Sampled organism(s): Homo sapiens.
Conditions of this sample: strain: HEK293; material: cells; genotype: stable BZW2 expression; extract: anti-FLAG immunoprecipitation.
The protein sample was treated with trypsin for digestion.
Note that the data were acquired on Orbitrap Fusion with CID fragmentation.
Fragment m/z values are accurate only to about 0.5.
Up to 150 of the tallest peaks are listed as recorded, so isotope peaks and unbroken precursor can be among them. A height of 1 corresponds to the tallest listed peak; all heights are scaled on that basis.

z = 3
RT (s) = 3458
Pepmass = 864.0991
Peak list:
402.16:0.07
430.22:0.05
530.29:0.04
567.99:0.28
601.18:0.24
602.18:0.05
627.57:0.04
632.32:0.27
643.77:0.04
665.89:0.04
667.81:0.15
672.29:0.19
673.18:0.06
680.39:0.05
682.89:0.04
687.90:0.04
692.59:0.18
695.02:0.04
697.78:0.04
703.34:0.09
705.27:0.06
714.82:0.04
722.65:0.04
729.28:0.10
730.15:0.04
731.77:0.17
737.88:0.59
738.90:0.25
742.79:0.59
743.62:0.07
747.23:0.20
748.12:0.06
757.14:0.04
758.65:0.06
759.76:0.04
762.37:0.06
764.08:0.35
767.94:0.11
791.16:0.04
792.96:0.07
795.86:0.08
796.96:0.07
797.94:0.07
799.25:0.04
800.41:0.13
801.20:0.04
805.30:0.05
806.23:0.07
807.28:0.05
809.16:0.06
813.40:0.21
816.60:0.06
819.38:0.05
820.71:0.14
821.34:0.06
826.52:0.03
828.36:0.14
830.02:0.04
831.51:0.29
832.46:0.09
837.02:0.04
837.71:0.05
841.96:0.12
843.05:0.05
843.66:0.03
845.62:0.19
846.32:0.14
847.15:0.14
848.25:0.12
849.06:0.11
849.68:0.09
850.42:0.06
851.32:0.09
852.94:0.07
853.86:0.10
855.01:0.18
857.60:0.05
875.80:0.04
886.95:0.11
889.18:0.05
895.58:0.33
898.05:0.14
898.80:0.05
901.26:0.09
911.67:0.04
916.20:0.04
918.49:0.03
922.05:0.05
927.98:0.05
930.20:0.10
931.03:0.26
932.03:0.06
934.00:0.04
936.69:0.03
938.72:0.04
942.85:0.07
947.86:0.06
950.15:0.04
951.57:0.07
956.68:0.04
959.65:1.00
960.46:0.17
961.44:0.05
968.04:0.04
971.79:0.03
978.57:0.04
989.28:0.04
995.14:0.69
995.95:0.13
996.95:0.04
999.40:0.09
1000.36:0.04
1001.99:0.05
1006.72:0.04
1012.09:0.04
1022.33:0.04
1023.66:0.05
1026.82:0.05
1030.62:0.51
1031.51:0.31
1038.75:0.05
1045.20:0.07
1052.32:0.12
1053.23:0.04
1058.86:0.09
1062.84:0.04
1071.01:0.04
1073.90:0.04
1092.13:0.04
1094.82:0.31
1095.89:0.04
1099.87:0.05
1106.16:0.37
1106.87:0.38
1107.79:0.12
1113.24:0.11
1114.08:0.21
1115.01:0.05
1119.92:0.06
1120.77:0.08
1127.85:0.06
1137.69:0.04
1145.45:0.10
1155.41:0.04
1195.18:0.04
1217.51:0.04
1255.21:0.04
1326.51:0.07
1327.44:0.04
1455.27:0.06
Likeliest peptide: (+43.01)-MDLQAAGAQAQGAAEPSRGPPLPSAR
Confidence: 70%
Labelled peaks: y4 at 430.22, y11++ at 567.99, y12++ at 632.32, y13++ at 667.81, y14++ at 703.34, y15++ at 731.77, y16++ at 795.86, y17++ at 831.51, y18++ at 895.58, y19++ at 931.03, y20++ at 959.65, y21++ at 995.14, y22++ at 1030.62, y23++ at 1094.82, y24+++ at 767.94, b15++ at 729.28, b23-H2O++ at 1120.77